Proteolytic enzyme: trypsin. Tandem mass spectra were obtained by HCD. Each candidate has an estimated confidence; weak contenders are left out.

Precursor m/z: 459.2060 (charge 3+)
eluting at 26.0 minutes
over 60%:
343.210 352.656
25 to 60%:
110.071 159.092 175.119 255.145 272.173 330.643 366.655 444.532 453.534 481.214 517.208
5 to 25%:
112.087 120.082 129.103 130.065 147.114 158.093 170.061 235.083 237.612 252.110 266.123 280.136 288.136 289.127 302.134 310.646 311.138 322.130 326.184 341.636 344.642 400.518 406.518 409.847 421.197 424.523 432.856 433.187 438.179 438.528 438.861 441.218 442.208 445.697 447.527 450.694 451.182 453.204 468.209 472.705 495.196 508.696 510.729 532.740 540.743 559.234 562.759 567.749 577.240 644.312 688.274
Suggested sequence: NHIVTEWDAPR with a calcium ion in place of two protons (+37.947 Da) (unlocalised) (0.90)
Precursor neutral mass: 1374.596 Da
Explained peaks:
110.071	imm(H)
112.087	imm(R-NH3)
158.093	y1-NH3
159.092	imm(W)
175.119	y1
235.083	b2-NH3
252.110	b2
255.145	y2-NH3
272.173	y2
326.184	y3-NH3
343.210	y3
366.655	b6²⁺
421.197	y10³⁺
450.694	b7-H2O²⁺
451.182	b7-NH3²⁺
453.204	p-H2O³⁺
453.534	p-NH3³⁺
508.696	b8-NH3²⁺
517.208	b8²⁺
562.759	y9²⁺
644.312	y5